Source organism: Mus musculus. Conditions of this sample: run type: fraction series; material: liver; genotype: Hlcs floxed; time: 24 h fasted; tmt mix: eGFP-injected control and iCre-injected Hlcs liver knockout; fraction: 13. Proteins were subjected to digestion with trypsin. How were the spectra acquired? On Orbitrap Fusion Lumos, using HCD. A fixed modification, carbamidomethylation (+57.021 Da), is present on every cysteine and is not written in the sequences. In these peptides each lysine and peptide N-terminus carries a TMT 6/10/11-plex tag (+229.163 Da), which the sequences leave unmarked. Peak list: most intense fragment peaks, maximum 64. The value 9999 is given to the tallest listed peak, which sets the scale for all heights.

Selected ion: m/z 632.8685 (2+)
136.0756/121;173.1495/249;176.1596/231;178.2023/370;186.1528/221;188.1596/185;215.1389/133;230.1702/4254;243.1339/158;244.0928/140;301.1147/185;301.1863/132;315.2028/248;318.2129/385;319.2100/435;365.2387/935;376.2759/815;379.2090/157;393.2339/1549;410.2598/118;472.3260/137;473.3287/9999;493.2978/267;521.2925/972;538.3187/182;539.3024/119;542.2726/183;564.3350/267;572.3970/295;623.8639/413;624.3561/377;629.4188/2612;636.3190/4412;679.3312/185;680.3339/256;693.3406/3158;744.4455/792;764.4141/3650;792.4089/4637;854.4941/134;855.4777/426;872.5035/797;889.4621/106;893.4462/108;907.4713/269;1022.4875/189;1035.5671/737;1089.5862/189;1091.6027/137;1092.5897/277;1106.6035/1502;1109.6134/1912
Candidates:
* YQDGVPK: very high
Modifications: only the fixed ones
Matched intensity: 81%
Bonds covered: 6 of 6
From protein: Carboxypeptidase Q (Cpq, Q9WVJ3)
Identified fragments:
136.08: immonium Y
230.17: tag ion
244.09: int QD
301.11: int QDG
365.24: a1+
376.28: y1+
393.23: b1+
473.33: y2+
493.30: a2+
521.29: b2+
572.40: y3+
623.86: p-H2O++
624.36: p-NH3++
629.42: y4+
636.32: b3+
693.34: b4+
744.45: y5+
764.41: a5+
792.41: b5+
854.49: y6-H2O+
855.48: y6-NH3+
872.50: y6+
889.46: b6+